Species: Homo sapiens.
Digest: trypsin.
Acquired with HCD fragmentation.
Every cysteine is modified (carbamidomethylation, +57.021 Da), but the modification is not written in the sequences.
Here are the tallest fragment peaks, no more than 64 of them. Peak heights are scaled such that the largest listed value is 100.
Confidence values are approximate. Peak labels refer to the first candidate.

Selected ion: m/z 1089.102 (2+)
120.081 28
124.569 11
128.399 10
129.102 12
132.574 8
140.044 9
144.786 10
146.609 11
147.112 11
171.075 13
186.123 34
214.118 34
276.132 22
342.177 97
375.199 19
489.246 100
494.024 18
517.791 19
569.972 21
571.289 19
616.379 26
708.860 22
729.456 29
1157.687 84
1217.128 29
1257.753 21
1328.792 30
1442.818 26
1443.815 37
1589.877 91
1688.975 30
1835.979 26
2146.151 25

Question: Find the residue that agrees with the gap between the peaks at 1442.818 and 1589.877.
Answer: The distance between the peaks is 147.059, which fits the residue mass of phenylalanine (F), 147.068.

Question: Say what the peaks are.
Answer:
120.081 → immonium F
129.102 → y1-H2O+
147.112 → y1+
186.123 → a2+
214.118 → b2+
276.132 → QF internal
342.177 → b3+
375.199 → VQF internal
489.246 → b4+
571.289 → b5-NH3+
616.379 → y5+
729.456 → y6+
1157.687 → y10+
1442.818 → y13+
1443.815 → y13+ iso1
1589.877 → y14+
1688.975 → y15+

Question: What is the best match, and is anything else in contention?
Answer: NVQFVFDAVTDVIIKNNLK 99%

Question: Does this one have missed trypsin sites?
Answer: Uncut after K15; total 1.

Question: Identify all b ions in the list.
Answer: b2, b3 and b4.